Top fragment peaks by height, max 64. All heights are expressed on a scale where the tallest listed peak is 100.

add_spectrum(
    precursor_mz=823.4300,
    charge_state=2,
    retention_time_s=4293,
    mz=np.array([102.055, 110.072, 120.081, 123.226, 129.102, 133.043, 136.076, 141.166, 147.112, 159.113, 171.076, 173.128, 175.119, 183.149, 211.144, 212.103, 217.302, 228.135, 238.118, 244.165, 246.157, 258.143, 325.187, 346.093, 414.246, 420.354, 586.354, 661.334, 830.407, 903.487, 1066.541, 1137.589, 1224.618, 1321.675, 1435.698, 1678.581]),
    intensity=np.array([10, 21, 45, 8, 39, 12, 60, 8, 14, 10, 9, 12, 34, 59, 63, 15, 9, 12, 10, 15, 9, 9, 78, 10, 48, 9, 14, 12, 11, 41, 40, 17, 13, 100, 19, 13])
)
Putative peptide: PLNPSAYSSTTLPAAR, probability 99%
Modifications: none
Theoretical neutral mass: 1644.8471 Da
Precursor mass error: -1.0 ppm
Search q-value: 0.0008
Protein: Plakophilin-4 (PKP4, Q99569)
Location: 255-270
Organism: Homo sapiens
Precursor neutral mass: 1644.845 Da
Peak labels: y(13) = 1321.675, b(3) = 325.187, b(2) = 211.144, imm. Y = 136.076, a(2) = 183.149, y(4) = 414.246, y(9) = 903.487, y(10) = 1066.541, y(1) = 175.119, y(11) = 1137.589, internal NP = 212.103, y(12) = 1224.618, y(13)++ = 661.334, internal LN = 228.135, b(8) = 830.407, y(2) = 246.157

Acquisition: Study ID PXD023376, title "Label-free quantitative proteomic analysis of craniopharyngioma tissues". Sample organism: Homo sapiens. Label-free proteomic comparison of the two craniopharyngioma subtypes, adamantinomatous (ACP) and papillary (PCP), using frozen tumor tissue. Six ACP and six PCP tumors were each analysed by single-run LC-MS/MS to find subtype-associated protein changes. Experimental condition: material: tumor tissue; clinical group: adamantinomatous craniopharyngioma. The peptides result from digestion with trypsin. Spectra were recorded on Q Exactive Plus using HCD fragmentation.